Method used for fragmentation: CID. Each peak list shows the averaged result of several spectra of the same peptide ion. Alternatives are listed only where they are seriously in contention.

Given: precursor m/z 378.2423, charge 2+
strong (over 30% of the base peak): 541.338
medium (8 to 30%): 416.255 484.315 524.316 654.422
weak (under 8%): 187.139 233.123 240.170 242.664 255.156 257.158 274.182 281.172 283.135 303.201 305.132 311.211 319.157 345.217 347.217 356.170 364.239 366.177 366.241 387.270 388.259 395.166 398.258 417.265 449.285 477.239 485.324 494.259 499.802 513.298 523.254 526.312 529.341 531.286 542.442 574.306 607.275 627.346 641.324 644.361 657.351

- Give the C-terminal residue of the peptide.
  Arginine (R)

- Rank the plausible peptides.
  1. TIGPLVR - near certain, 99%

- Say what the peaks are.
  a(2)	187.139
y(4)^2	242.664
y(2)-NH3	257.158
y(2)	274.182
y(3)	387.270
y(4)	484.315
y(4) iso1	485.324
y(5)-NH3	524.316
y(5)	541.338
y(6)	654.422

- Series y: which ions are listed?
  y2, y3, y4, y5 and y6.

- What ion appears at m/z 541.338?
  Peak at m/z 541.338, assigned y(5): the last 5 residues (GPLVR), charge 1+.